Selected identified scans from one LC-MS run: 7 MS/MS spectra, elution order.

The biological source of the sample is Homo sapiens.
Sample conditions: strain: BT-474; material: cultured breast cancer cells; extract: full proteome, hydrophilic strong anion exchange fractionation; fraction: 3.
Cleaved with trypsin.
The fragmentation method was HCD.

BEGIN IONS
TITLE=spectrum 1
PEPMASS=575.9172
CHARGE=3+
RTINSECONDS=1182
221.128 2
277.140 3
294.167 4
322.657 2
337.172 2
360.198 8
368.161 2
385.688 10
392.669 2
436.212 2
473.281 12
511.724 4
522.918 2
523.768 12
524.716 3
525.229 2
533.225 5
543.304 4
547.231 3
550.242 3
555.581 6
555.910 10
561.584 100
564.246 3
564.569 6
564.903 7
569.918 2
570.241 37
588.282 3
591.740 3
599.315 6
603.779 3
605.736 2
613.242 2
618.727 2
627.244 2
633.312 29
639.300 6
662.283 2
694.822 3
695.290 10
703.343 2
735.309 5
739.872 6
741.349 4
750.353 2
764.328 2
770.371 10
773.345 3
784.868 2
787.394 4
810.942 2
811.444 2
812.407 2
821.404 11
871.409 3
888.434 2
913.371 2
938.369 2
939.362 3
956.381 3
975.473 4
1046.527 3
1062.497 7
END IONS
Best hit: (carb)-HRPC(cam)TC(cam)THC(cam)IGQR
Confidence: 90%
Fragment ions:
p-NH3+++ 570.24
y_5+ 633.31
y_4+ 473.28
y_6++ 385.69
y_11++ 695.29
y_6+ 770.37
y_3+ 360.20
y_12++ 773.35
b_7+ 956.38
b_7-NH3+ 939.36
b_7-H2O+ 938.37
b_2+ 337.17
b_9-NH3++ 618.73
p-H2O+++ 569.92
b_9++ 627.24
y_7++ 436.21

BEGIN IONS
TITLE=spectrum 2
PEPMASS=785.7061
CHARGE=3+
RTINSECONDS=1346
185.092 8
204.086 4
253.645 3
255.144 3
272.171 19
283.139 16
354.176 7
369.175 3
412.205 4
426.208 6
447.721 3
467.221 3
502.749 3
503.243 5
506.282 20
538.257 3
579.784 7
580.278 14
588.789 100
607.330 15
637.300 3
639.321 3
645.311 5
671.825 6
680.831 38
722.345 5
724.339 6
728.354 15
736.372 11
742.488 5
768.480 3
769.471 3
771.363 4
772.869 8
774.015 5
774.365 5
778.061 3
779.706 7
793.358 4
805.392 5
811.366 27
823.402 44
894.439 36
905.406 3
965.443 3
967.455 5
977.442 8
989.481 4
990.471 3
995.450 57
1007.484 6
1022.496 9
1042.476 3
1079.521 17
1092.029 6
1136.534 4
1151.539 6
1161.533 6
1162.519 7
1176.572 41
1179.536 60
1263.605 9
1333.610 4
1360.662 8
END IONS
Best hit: (carb)-EPRPNSSPSPSPGQASETPHPR
Confidence: 99%
Fragment ions:
y_11++ 588.79
b_11+ 1179.54
b_9+ 995.45
y_7+ 823.40
y_11+ 1176.57
y_13++ 680.83
y_8+ 894.44
b_7+ 811.37
y_4+ 506.28
y_2+ 272.17
y_10+ 1079.52
int. PGQ 283.14
y_5+ 607.33
y_21+++ 728.35
y_11-NH3++ 580.28
y_6+ 736.37
y_9+ 1022.50
y_12+ 1263.61
b_9-H2O+ 977.44
y_13+ 1360.66
y_15++ 772.87
int. SP 185.09
int. PGQA 354.18
y_11-H2O++ 579.78
p-H2O+++ 779.71
a_11+ 1151.54
b_11-H2O+ 1161.53
y_21++ 1092.03
b_3+ 426.21
y_13-H2O++ 671.83
b_6+ 724.34
y_9-NH3++ 503.24
a_9+ 967.46
y_7-H2O+ 805.39
y_7++ 412.21
b_7-H2O+ 793.36
b_13+ 1333.61
int. PSPGQA 538.26
int. SPSP 369.18
b_5+ 637.30
b_20++ 1042.48
y_2-NH3+ 255.14
int. PRPNSS 639.32
y_9-H2O++ 502.75
y_4++ 253.65
y_8++ 447.72
int. PSPGQ 467.22

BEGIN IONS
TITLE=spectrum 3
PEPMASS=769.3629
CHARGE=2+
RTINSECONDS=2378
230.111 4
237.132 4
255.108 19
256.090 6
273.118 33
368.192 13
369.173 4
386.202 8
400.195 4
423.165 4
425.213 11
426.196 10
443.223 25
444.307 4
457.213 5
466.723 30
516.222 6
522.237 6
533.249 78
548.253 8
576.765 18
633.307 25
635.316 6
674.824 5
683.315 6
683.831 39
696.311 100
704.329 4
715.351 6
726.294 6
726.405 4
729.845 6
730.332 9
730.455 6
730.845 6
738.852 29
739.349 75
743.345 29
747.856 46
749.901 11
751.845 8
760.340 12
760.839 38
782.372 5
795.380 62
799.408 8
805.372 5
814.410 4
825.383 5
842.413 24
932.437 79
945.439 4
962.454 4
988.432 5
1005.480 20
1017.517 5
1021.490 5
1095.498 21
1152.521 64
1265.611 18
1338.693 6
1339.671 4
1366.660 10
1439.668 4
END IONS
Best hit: (carb)-QTLGYHVYPTC(cam)R
Confidence: 99%
Fragment ions:
y_5+ 696.31
y_7+ 932.44
y_4+ 533.25
y_9+ 1152.52
y_6+ 795.38
y_11++ 683.83
b_2+ 273.12
y_7++ 466.72
b_6+ 743.35
b_4+ 443.22
y_10++ 633.31
b_7+ 842.41
y_8+ 1095.50
b_8+ 1005.48
b_2-H2O+ 255.11
y_9++ 576.77
y_10+ 1265.61
b_3-H2O+ 368.19
b_4-H2O+ 425.21
b_4-NH3+ 426.20
y_11+ 1366.66
y_8++ 548.25
b_3+ 386.20
y_4-NH3+ 516.22
b_2-NH3+ 256.09
a_6+ 715.35
y_11-H2O++ 674.82
b_7-NH3+ 825.38
int. YHV 400.20
int. HV 237.13
b_3-NH3+ 369.17

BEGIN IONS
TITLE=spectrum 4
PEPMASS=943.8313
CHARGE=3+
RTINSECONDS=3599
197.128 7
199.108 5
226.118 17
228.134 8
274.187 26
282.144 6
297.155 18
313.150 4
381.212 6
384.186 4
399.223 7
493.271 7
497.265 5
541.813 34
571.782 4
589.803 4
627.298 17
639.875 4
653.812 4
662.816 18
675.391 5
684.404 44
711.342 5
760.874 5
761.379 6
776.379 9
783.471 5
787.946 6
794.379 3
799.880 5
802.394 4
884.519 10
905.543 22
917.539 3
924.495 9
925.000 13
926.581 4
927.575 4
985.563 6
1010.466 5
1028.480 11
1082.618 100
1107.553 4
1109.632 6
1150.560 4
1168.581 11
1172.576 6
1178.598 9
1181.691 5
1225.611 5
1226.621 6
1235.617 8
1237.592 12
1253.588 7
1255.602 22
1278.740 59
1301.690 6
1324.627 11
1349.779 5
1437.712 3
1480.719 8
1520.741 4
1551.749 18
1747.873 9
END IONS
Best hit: (carb)-AIPTVNHSGTFSPQAPVPTTVPVVDVR
Confidence: 90%
Fragment ions:
y_10+ 1082.62
y_12+ 1278.74
y_6+ 684.40
y_10++ 541.81
y_2+ 274.19
b_12+ 1255.60
b_15+ 1551.75
int. PQA 297.16
int. PQ 226.12
b_12-H2O+ 1237.59
b_11+ 1168.58
y_8+ 884.52
b_17+ 1747.87
b_15++ 776.38
b_14+ 1480.72
b_2+ 228.13
int. PV 197.13
int. VPTT 399.22
y_15++ 787.95
y_9+ 985.56
y_25++ 1301.69
y_7+ 783.47
y_13+ 1349.78
int. PT 199.11
y_11+ 1181.69
y_13++ 675.39
int. SPQA 384.19
int. SPQ 313.15
b_11-H2O+ 1150.56
y_12++ 639.88

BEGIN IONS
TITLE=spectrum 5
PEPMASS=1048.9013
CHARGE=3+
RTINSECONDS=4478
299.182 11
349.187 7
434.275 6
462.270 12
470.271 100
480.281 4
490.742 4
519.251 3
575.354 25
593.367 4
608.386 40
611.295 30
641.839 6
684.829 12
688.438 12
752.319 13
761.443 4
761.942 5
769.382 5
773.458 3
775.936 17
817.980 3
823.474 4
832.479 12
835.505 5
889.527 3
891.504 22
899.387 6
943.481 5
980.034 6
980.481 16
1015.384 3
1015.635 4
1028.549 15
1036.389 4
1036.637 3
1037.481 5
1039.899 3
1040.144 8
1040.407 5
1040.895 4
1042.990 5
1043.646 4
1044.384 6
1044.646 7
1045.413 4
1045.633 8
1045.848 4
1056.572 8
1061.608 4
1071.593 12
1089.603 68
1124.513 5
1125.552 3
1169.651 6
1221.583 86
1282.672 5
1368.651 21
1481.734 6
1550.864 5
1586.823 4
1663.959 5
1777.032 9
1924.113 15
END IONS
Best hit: (carb)-VRPVLPGEPTPPPGLLLFPSGPGGPSDPPTR
Confidence: 90%
Fragment ions:
y_4+ 470.27
y_13+ 1221.58
b_10+ 1089.60
b_5+ 608.39
y_13++ 611.30
int. PPPGLL 575.35
b_8+ 891.50
y_14+ 1368.65
b_15++ 775.94
y_10+ 980.48
b_18+ 1924.11
y_21++ 1028.55
b_10-H2O+ 1071.59
b_16++ 832.48
y_14++ 684.83
int. PPPGL 462.27
b_2+ 299.18
b_17+ 1777.03
int. PPPG 349.19
y_15+ 1481.73
b_16+ 1663.96
b_15+ 1550.86
y_7+ 769.38
y_10++ 490.74
b_16-H2O++ 823.47
a_10+ 1061.61
y_11++ 519.25

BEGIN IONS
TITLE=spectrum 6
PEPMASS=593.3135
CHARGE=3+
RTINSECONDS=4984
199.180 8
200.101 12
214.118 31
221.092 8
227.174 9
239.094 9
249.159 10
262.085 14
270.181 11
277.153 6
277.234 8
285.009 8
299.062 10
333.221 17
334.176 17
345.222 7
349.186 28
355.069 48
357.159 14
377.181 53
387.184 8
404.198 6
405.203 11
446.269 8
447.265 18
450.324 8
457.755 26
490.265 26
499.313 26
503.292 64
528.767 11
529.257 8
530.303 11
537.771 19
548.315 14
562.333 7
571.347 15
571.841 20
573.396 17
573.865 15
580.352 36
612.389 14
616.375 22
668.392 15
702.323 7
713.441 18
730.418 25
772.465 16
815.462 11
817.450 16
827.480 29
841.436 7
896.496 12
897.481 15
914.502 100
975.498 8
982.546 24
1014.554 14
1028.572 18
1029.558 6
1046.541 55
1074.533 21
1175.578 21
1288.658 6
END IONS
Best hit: (carb)-LGYILTC(cam)PSNLGTGLR
Confidence: 99%
Fragment ions:
y_9+ 914.50
y_5+ 503.29
b_3+ 377.18
b_2+ 214.12
a_3+ 349.19
y_9++ 457.76
b_4+ 490.27
y_7+ 730.42
y_6+ 616.38
y_10+ 1074.53
y_11+ 1175.58
y_10++ 537.77
int. GYI 334.18
y_8+ 817.45
y_9-NH3+ 897.48
int. TC(cam) 262.09
y_9-H2O+ 896.50
y_10-H2O++ 528.77
int. YI-CO 249.16
int. IL 227.17
y_4+ 446.27
int. IL-CO 199.18
int. GY 221.09
y_10-NH3++ 529.26
y_3+ 345.22
y_12+ 1288.66
int. YI 277.15

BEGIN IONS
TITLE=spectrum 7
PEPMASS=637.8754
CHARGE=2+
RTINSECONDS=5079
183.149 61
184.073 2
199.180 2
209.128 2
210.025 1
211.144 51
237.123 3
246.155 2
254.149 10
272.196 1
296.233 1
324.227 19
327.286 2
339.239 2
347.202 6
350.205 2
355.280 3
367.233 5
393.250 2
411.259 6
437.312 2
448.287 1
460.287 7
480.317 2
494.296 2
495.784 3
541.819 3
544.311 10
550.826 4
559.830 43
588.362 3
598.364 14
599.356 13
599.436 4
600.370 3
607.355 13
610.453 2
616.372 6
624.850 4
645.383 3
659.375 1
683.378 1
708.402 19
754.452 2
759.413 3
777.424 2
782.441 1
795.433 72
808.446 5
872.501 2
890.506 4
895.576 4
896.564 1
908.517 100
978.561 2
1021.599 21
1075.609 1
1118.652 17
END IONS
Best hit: (carb)-IPILSTFLTAR
Confidence: 99%
Fragment ions:
y_8+ 908.52
y_7+ 795.43
int. PI-CO 183.15
int. PI 211.14
y_10++ 559.83
y_9+ 1021.60
int. PIL 324.23
y_6+ 708.40
y_10+ 1118.65
y_5+ 607.36
b_2+ 254.15
y_4+ 460.29
int. PILS 411.26
y_3+ 347.20
b_3+ 367.23
y_8-H2O+ 890.51
y_10-H2O++ 550.83
a_3+ 339.24
y_2+ 246.16
y_7-H2O+ 777.42
b_4+ 480.32
int. PILSTF 659.38